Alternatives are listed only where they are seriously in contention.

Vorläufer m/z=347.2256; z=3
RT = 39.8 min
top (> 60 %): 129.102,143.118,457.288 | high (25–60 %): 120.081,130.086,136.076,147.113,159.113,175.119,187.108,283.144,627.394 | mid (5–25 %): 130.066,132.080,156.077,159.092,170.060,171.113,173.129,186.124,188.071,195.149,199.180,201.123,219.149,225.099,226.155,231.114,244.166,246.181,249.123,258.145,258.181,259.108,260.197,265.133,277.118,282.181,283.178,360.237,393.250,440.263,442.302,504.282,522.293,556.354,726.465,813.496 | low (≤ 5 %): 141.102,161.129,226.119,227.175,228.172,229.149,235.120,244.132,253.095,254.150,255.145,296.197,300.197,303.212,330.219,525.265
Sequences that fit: {"ILSVAVPGKR": "50%", "LLSVAVPGKR": "50%"}
I/L variants: identical fragment masses.
Observed mass: 1038.655 Da
Peak identities under the best match: 175.119 = y1 | 199.180 = a2 | 227.175 = b2 | 229.149 = y4++ | 254.150 = int(VPG) | 258.145 = int(SVA) | 283.178 = int(PGK) | 296.197 = b3-H2O | 303.212 = y2 | 360.237 = y3 | 440.263 = y4-NH3 | 457.288 = y4 | 556.354 = y5 | 627.394 = y6 | 726.465 = y7 | 813.496 = y8

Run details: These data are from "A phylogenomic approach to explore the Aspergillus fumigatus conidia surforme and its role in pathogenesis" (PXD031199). Recorded for this sample: material: conidial surface peptides (trypsin shaving); medium: potato dextrose agar. Peptides were produced with trypsin as the protease. Instrument | Q Exactive HF.